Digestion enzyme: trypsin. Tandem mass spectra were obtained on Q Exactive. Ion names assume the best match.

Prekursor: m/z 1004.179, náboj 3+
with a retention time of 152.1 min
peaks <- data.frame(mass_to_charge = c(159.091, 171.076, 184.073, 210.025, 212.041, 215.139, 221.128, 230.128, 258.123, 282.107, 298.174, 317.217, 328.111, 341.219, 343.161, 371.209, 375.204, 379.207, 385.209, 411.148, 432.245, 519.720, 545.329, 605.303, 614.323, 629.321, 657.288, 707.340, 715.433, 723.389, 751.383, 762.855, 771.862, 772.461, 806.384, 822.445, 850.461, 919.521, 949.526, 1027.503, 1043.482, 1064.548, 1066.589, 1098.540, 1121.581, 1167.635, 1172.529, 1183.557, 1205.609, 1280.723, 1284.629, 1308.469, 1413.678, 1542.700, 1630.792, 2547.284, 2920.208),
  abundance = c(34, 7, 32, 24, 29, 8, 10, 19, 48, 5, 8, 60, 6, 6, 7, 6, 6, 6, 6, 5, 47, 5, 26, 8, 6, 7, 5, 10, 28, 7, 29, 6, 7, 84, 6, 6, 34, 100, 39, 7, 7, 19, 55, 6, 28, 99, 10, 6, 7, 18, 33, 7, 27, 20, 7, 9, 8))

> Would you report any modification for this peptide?
No, none to report.

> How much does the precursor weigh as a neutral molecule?
Subtract 1.00728 from the m/z and multiply the result by 3: 3009.515 Da.

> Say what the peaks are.
- 159.091: Imm-W
- 215.139: int. IT
- 230.128: a2
- 258.123: b2
- 317.217: y3
- 341.219: int. GGLI
- 371.209: b3
- 375.204: int. FGGL
- 379.207: int. AAHV
- 432.245: y4
- 545.329: y5
- 614.323: b6
- 707.340: b13++
- 715.433: y7
- 723.389: a7
- 751.383: b7
- 762.855: b14-H2O++
- 771.862: b14++
- 772.461: y8
- 806.384: b15-H2O++
- 850.461: b8
- 919.521: y9
- 949.526: b9
- 1064.548: b10
- 1066.589: y10
- 1121.581: b11
- 1167.635: y11
- 1280.723: y12
- 1284.629: b12
- 1413.678: b13
- 1542.700: b14

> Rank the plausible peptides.
1) WAITAAHVVDGYEESTLTFFGGLIDGIK [0.99]

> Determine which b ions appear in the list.
b2, b3, b6, b7, b8, b9, b10, b11, b12, b13 and b14.

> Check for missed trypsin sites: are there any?
Count: 0.

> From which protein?
Mannan-binding lectin serine protease 2 (LOC106597909, A0A1S3QWE3), residues 465 to 492.

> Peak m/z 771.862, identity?
The annotation at m/z 771.862 is b14++, which stands for the first 14 residues (WAITAAHVVDGYEE), charge 2+.